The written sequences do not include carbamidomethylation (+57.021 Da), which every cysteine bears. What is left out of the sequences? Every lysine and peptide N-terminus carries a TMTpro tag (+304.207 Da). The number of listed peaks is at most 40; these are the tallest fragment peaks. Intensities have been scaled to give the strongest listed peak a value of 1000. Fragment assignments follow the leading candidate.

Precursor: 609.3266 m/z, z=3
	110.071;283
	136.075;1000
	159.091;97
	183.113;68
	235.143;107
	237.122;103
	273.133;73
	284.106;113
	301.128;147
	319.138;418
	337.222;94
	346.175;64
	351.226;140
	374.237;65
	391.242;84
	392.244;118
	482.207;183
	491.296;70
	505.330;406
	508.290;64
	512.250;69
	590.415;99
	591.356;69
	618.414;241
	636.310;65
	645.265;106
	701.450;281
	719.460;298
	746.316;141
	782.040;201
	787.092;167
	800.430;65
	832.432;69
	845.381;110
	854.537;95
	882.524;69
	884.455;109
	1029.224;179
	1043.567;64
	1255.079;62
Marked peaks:
319.14 y2
482.21 y3
645.27 y4
746.32 y5
845.38 y6
392.24 b1
505.33 b2
618.41 b3
719.46 b4
882.52 b5
301.13 y2-H2O
701.45 b4-H2O
590.42 a3
110.07 imm(H)
136.08 imm(Y)
Best match: SIITYVVTYYHY
Reliability: high
Modified residues: only the fixed ones
Theoretical neutral mass: 1824.9623 Da
Precursor mass error: -2.4 ppm
Explained intensity: 62%
Cleavages seen: 10 of 11
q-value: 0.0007
Protein match: Spectrin beta chain, non-erythrocytic 1 (SPTBN1, Q01082)
Residues: 265-276
Protein's organism: Homo sapiens
Peptide ends: one end was not made by the enzyme
Residues the ladder does not order: H11-Y12

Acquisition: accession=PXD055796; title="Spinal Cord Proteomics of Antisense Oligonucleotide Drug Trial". Species: Homo sapiens. Sample details: run type: fraction series; material: spinal cord tissue; extract: high-pH reversed-phase peptide fraction; fraction: 28. Protease: trypsin. Peptides were fragmented with HCD and the spectra were recorded on Orbitrap Astral.